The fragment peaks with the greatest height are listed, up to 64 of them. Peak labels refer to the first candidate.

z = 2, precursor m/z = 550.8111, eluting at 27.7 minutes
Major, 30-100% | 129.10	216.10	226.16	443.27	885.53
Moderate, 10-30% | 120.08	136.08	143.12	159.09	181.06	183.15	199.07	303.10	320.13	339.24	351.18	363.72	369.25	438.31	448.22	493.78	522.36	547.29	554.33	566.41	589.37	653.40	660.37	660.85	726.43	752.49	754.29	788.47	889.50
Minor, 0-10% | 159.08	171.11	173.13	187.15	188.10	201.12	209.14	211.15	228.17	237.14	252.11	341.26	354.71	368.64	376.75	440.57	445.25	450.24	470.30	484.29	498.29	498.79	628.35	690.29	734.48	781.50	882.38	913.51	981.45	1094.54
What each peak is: 320.13 = y2+, 448.22 = y3+, 547.29 = y4+, 660.37 = y5+, 788.47 = y6+, 885.53 = y7+, 443.27 = y7++, 216.10 = b2+, 554.33 = b5+, 653.40 = b6+, 781.50 = b7+, 484.29 = b8++, 498.29 = y8-H2O++, 498.79 = y8-NH3++, 199.07 = b2-NH3+, 188.10 = a2+, 339.24 = internal PKI, 341.26 = internal KIV, 438.31 = internal PKIV, 566.41 = internal PKIVK, 752.49 = internal PKIVKW, 159.09 = W immonium
Possible sequences: {"SQPKIVKWD": "99%"}
Explained intensity: 46%
Protein: Beta-2-microglobulin (B2M, P61769)
Residues: 108-116
Precursor neutral mass: 1099.608 Da

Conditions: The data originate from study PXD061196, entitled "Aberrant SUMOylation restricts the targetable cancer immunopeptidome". The sample under study is from Homo sapiens. Sample conditions: strain: Karpas-1106P; material: cells (cell line); health: primary mediastinal large B-cell lymphoma; extract: HLA class-I bound peptides (W6/32 immunopurification). Digestion enzyme: none used. Instrument: Q Exactive (fragmentation by HCD).